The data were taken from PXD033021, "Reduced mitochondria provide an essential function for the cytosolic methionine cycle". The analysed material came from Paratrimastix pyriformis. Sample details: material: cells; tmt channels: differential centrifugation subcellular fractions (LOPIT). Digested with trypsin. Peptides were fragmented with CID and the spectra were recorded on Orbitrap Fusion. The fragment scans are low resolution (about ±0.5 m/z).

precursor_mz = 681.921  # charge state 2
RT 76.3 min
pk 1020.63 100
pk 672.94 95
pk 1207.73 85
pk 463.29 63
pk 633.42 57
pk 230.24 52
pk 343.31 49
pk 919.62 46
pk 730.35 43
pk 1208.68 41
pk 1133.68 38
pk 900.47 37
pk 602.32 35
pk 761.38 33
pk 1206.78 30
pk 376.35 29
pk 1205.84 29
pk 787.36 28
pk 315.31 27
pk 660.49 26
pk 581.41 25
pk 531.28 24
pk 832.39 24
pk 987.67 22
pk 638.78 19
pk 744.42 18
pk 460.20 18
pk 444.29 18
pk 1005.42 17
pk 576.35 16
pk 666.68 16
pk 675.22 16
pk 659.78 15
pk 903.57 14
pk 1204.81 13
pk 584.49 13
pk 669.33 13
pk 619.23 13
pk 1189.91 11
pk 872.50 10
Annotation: 376.35 [y1] | 463.29 [y2] | 576.35 [y3] | 633.42 [y4] | 761.38 [y5] | 832.39 [y6] | 919.62 [y7] | 460.20 [y7(2+)] | 1020.63 [y8] | 343.31 [b1] | 444.29 [b2] | 531.28 [b3] | 602.32 [b4] | 730.35 [b5] | 787.36 [b6] | 900.47 [b7] | 987.67 [b8] | 744.42 [y5-17] | 584.49 [b4-18] | 315.31 [a1] | 872.50 [a7] | 672.94 [prec-18(2+)]
Suggested sequence: (tmt)-LTSAQGLSK(tmt) [firm]
Modified residues: a TMT 6/10/11-plex tag on the N-terminus and a TMT 6/10/11-plex tag on K9 | Elemental formula: C54[13C]8H109N13[15N]2O18 | Theoretical neutral mass: 1361.8284 Da | Backbone bonds with an ion: 8 of 8 | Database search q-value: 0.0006 | Protein match: COMM domain-containing protein (PAPYR_2134, A0ABQ8URS3) | Protein's organism: Paratrimastix pyriformis